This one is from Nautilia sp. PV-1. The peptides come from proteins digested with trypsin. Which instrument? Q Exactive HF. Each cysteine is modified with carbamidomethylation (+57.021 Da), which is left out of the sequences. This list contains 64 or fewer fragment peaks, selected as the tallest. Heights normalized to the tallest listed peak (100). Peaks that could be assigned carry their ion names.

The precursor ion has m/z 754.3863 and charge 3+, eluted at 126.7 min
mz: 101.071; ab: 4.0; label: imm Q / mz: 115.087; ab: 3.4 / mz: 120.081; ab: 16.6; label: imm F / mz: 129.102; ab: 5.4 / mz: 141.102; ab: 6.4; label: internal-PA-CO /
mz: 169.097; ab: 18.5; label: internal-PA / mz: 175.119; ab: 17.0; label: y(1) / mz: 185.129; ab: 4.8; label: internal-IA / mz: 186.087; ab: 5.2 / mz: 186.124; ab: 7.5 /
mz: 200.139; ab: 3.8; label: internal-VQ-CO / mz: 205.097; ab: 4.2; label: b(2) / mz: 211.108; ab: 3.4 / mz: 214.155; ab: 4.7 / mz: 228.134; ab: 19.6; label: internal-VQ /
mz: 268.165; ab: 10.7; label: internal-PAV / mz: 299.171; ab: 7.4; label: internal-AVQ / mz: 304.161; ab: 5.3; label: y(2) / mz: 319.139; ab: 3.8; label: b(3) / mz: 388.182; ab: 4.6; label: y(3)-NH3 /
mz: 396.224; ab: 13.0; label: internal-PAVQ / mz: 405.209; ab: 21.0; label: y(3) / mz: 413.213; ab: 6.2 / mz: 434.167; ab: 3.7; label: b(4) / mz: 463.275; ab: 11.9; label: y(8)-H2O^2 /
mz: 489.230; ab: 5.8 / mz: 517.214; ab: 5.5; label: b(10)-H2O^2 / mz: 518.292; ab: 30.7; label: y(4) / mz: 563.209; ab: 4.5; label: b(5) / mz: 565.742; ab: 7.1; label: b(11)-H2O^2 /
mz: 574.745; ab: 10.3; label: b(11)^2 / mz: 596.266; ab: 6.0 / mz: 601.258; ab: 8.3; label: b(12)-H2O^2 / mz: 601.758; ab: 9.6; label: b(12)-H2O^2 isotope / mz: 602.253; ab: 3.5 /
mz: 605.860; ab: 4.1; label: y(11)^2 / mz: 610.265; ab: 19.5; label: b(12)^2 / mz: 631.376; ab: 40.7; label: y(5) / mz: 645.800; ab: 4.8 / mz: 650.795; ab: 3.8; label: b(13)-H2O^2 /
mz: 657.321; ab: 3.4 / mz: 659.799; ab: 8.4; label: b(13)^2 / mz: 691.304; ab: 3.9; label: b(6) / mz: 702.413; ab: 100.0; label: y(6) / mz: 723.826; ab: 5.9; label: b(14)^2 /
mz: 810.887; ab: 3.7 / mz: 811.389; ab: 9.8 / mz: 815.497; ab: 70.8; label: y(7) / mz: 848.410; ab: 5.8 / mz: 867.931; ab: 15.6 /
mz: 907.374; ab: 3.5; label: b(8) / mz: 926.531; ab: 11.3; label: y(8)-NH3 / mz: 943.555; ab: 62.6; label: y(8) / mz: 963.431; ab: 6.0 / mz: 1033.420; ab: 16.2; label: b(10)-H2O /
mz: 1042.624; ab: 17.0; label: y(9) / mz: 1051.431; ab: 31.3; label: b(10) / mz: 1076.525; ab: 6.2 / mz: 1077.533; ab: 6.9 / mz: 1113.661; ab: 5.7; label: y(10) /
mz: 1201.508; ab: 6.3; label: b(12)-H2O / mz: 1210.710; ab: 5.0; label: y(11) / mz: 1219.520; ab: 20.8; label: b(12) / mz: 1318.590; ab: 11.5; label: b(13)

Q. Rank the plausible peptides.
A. FGNDEKDTGSPAVQIALLTER
P(correct): 0.99

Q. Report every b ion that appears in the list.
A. b2, b3, b4, b5, b6, b8, b10, b11, b12, b13 and b14.

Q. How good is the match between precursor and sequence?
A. The calculated m/z equals 754.3851; accordingly, the error equals +1.6 ppm.

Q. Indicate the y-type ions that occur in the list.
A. y1, y2, y3, y4, y5, y6, y7, y8, y9, y10 and y11.